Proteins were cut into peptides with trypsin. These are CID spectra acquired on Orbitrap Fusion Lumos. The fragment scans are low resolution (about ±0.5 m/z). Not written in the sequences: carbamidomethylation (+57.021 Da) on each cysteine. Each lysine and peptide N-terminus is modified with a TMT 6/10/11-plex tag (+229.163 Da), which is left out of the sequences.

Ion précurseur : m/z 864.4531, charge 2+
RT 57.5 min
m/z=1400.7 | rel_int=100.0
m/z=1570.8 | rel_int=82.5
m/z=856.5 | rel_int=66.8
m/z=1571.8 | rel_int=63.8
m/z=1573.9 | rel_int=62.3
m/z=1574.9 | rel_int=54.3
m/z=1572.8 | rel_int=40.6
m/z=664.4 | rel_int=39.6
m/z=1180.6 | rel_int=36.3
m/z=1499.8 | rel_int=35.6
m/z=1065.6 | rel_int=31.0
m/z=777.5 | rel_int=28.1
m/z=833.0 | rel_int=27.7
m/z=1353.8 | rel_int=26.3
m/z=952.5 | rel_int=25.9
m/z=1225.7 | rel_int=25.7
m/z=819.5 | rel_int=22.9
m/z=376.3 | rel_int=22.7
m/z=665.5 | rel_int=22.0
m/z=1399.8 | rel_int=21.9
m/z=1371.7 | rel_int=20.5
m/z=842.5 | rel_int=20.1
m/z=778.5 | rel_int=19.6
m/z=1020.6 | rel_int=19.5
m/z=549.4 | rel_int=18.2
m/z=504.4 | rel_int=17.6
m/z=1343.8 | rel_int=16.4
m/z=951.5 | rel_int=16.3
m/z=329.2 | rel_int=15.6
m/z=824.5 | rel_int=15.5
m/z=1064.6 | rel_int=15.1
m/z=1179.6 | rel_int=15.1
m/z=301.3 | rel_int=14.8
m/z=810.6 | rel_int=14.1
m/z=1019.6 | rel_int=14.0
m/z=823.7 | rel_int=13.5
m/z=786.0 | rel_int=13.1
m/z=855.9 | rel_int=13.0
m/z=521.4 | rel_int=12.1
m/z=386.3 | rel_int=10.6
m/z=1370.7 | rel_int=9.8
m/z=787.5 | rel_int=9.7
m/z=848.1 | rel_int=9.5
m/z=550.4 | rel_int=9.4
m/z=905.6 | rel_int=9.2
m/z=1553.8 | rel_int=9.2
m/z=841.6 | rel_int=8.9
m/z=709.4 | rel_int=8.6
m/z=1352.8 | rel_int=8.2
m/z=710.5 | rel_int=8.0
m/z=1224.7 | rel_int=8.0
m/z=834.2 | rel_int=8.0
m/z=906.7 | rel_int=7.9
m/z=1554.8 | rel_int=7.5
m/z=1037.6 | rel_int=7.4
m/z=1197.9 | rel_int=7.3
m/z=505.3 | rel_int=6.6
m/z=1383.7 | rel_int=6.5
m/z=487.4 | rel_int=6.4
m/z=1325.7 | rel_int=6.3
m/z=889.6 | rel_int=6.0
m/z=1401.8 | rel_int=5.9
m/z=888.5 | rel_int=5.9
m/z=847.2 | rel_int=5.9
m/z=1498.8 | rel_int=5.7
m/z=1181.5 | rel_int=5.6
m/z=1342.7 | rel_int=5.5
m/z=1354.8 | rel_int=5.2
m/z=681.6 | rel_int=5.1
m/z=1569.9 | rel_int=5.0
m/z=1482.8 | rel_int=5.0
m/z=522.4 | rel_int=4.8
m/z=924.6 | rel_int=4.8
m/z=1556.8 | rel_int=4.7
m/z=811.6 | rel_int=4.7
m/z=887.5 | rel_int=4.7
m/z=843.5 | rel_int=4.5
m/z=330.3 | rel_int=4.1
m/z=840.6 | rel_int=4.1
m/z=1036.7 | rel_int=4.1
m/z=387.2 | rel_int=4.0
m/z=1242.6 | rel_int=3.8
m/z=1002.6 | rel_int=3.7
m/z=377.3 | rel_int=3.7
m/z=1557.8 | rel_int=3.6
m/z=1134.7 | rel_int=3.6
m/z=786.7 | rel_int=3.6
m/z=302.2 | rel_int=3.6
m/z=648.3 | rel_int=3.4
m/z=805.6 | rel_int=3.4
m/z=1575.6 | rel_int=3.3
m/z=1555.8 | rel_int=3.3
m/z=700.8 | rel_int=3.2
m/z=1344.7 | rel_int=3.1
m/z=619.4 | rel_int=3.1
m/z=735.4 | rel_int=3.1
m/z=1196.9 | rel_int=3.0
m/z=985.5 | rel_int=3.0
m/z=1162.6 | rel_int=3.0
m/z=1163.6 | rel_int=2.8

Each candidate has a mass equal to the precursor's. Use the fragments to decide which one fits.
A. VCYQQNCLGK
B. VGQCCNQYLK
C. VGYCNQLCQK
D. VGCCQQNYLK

Candidate C. For the b and y ions, the match counts are 5 for A, 8 for B, 19 for C and 8 for D.

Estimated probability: 0.99
Fragment ions:
664.4: y3
777.5: y4
376.3: y1
665.5: y3 M+1
1399.8: y9
549.4: b3
504.4: y2
951.5: b6
329.2: b1
1064.6: b7
1179.6: y7
301.3: a1
1019.6: y6
521.4: a3
386.3: b2
905.6: y5
709.4: b4
1352.8: b9
1224.7: b8
505.3: y2 M+1
487.4: y2-17
1325.7: y8-17
888.5: y5-17
1342.7: y8
887.5: y5-18
1002.6: y6-17
377.3: y1 M+1
805.6: b5-18
1162.6: y7-17